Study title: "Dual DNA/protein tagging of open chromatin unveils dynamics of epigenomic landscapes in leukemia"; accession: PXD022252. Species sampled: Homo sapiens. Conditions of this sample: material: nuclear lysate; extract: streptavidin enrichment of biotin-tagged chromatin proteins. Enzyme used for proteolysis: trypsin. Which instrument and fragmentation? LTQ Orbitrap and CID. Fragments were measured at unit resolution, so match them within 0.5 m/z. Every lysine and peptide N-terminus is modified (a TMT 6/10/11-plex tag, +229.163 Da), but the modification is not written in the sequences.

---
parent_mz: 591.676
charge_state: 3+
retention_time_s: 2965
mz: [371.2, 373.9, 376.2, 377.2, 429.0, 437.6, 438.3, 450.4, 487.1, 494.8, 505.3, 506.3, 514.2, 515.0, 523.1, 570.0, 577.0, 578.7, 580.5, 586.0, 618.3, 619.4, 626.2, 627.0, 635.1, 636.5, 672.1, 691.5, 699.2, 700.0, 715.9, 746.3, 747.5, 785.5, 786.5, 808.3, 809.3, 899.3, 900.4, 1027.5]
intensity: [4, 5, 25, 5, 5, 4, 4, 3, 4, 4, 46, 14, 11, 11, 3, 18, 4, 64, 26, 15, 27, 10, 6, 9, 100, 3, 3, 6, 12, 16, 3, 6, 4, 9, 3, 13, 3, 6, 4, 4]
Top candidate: ALEELNQQLEK [99%]
Molecular formula: C72[13C]8H135N17[15N]2O25
Calculated mass: 1772.0086 Da
Matched intensity: 70%
Backbone bonds with an ion: 6 of 10
Taxon: Homo sapiens
What each peak is: 635.1 = b9^2+ | 578.7 = b8^2+ | 505.3 = y2 | 618.3 = y3 | 376.2 = y1 | 506.3 = y2 isotope | 699.2 = b10^2+ | 514.2 = b7^2+ | 619.4 = y3 isotope | 785.5 = b5 | 746.3 = y4 | 899.3 = b6 | 377.2 = y1 isotope | 494.8 = y6^2+ | 487.1 = y2-H2O | 900.4 = b6 isotope | 747.5 = y4 isotope | 437.6 = y5^2+ | 1027.5 = b7 | 786.5 = b5 isotope | 450.4 = b6^2+